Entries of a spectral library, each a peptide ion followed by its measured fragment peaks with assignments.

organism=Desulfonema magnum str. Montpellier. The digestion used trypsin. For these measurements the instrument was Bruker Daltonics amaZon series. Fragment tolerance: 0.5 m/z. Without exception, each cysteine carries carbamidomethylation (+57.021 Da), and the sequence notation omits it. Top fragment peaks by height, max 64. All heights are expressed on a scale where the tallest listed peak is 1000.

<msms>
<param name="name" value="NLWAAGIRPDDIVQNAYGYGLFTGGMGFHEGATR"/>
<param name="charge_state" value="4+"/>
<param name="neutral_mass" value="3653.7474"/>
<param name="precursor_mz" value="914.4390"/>
<m_z>2217.8 2131.8 1991.9 1938.0 1880.7 1757.9 1735.0 1714.3 1404.7 1388.2 1270.0 1219.1 1218.4 1168.7 1167.6 1144.1 1138.1 1119.3 1118.1 1081.7 1076.1 1069.4 1065.0 1057.9 1055.7 1055.1 1054.3 1051.6 1034.4 1028.6 1016.0 1015.2 977.5 969.8 961.9 961.5 951.4 949.9 925.4 910.6 909.8 906.6 905.9 882.5 860.0 854.5 851.4 832.2 823.9 803.9 778.8 775.7 769.9 769.4 745.2 740.0 726.5 711.3 662.5 611.2 560.8 556.2 539.3 414.2</m_z>
<I>137 40 373 151 145 483 1000 369 66 72 45 46 44 40 72 853 104 71 213 700 47 42 49 936 39 101 278 263 565 104 164 233 654 38 606 640 86 254 66 265 64 222 59 42 124 62 145 227 105 41 128 160 167 73 146 137 73 217 49 97 40 111 102 165</I>
<assignment>"" "" "y19" "b18-NH3" "" "y17" "b16" "y32^2+" "b13-NH3" "" "" "" "b22^2+" "" "" "b21^2+" "" "" "" "" "" "" "" "y30^3+" "" "" "" "" "" "" "" "y28^3+" "y27^3+" "" "" "" "" "b17^2+" "y26^3+" "" "" "" "" "b8" "" "" "" "" "" "" "y22^3+" "b14^2+" "" "y15^2+" "" "" "b7" "b13^2+" "" "y12^2+" "" "b5" "b5-NH3" "b3"</assignment>
</msms>
Confidence: 99%

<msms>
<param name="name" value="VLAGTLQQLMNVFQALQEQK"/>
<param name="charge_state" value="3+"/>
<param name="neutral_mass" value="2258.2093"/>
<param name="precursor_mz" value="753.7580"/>
<m_z>1494.9 1484.2 1482.6 1431.9 1415.7 1268.8 1169.8 1062.4 1057.7 1057.2 1055.7 1024.0 1015.6 993.2 991.6 989.5 928.4 924.6 920.0 871.4 866.2 864.9 864.5 860.4 857.4 852.9 844.4 836.4 830.0 828.4 827.0 808.4 808.1 803.8 801.5 799.9 794.0 791.2 789.4 781.6 772.8 749.5 744.4 736.8 708.1 700.6 683.6 668.3 645.3 635.3 634.9 629.2 627.6 620.6 596.3 585.3 532.3 515.1 496.2 462.6 404.2 386.1 313.2 275.0</m_z>
<I>1000 63 29 58 33 99 34 29 167 113 58 61 59 125 47 48 101 57 50 33 57 332 445 61 69 114 142 42 32 44 42 660 601 30 39 67 47 50 30 116 82 140 310 30 109 85 75 41 83 126 63 32 46 77 39 98 126 118 49 49 112 129 34 51</I>
<assignment>"" "" "" "" "b13" "b12" "b11" "" "" "b19^2+" "b10" "y18^2+" "" "b18^2+" "y8" "" "b17^2+" "b9" "" "" "" "" "b16^2+" "" "" "y14^2+" "y7" "" "" "" "" "b15^2+" "" "" "" "" "" "" "" "" "b14^2+" "" "" "" "" "" "" "y11^2+" "y5" "b12^2+" "" "" "" "" "" "b11^2+" "y4" "" "y8^2+" "" "y3" "y3-H2O" "a4" "y2"</assignment>
</msms>
Confidence: 99%

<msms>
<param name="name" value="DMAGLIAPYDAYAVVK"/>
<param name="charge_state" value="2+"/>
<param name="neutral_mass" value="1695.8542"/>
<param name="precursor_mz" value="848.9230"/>
<m_z>3102.6 1749.8 1676.8 1551.4 1452.9 1451.8 1324.2 1301.0 1211.7 1210.7 1209.8 1144.6 1096.7 1044.4 1043.6 1027.5 1026.6 1025.6 1017.4 1007.4 975.6 951.7 936.8 933.4 928.5 916.0 882.6 873.3 842.0 840.5 793.6 788.6 775.9 772.2 771.4 766.6 765.4 744.6 735.3 726.5 672.3 654.5 601.3 600.4 583.3 579.4 573.3 557.4 523.3 488.3 487.3 486.3 476.2 460.2 452.3 442.2 412.1 399.2 395.2 375.6 373.1 339.6</m_z>
<I>21 15 16 24 49 19 15 15 24 82 73 35 1000 19 18 28 308 456 22 24 24 43 19 16 21 17 18 23 51 35 86 19 17 37 43 32 15 23 58 22 482 77 692 37 77 33 28 16 51 232 23 20 16 18 73 49 54 24 27 20 34 20</I>
<assignment>"" "" "" "" "" "b14" "" "" "" "" "y11" "" "y10" "" "" "" "y9 isotope" "y9" "" "" "" "" "" "" "y8" "" "" "" "" "" "" "" "" "" "" "" "y7" "" "" "" "b7" "b7-H2O" "b6" "" "b6-H2O" "y5" "a6" "" "" "b5" "" "" "" "" "" "" "" "y4-NH3" "" "" "" ""</assignment>
</msms>
Confidence: 99%